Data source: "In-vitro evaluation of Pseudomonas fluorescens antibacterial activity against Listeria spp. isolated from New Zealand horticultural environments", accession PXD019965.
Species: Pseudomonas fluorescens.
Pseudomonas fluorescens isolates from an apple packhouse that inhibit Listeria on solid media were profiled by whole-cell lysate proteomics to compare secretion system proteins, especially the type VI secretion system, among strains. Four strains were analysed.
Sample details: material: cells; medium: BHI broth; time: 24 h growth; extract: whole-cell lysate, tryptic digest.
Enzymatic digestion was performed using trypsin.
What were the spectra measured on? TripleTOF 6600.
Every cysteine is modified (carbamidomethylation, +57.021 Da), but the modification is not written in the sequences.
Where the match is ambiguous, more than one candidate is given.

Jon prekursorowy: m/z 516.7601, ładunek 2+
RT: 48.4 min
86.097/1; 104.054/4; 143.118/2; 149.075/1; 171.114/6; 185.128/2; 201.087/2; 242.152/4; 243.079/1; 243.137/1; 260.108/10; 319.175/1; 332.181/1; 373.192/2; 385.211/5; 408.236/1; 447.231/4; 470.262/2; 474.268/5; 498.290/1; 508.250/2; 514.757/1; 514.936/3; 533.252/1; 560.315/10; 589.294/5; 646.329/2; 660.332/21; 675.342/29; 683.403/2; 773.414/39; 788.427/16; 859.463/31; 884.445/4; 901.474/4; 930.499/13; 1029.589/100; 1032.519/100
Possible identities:
  MQIADEGIR (prob. 50%)
  MQLADEGIR (prob. 50%)
Mass alone cannot separate the I and L versions.
Matched peaks for the first candidate: 474.268: y4; 589.294: y5; 660.332: y6; 773.414: y7; 901.474: y8; 260.108: b2; 373.192: b3; 884.445: y8-NH3; 243.079: b2-NH3; 508.250: p-NH3 2+; 1032.519: p; 86.097: L/I immonium; 104.054: M immonium